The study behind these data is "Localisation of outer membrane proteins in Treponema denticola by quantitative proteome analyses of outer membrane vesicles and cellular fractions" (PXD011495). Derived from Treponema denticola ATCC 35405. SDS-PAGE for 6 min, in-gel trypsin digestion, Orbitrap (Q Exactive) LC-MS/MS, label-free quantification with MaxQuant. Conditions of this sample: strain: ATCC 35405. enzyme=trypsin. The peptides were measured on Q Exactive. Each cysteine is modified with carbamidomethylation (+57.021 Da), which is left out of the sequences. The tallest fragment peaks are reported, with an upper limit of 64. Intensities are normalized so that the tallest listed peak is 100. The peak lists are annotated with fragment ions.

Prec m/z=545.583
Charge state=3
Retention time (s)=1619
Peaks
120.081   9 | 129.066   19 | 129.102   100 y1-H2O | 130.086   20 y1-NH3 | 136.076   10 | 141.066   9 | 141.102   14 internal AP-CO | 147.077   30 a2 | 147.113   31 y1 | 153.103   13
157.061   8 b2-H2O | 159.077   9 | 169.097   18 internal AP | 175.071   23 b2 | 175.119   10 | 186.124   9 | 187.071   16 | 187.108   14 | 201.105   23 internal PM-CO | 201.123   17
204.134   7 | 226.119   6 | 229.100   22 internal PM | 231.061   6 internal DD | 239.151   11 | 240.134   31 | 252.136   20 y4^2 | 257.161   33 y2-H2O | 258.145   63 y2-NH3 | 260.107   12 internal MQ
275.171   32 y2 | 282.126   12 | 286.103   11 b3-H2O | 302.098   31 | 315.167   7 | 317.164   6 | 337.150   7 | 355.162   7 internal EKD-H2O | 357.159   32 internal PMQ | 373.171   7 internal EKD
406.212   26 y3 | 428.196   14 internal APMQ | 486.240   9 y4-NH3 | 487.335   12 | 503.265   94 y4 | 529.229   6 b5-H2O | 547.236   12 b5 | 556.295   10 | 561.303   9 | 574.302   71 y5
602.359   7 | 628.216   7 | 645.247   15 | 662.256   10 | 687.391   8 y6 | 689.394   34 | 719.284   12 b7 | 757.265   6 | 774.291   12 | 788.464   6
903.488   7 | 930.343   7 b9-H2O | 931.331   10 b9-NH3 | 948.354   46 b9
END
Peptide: SSEKDDGNDIAPMQK - confident, 99%
Modified residues: none
Calculated mass: 1633.7254 Da
Explained intensity: 68%
Bond coverage: 9 of 14
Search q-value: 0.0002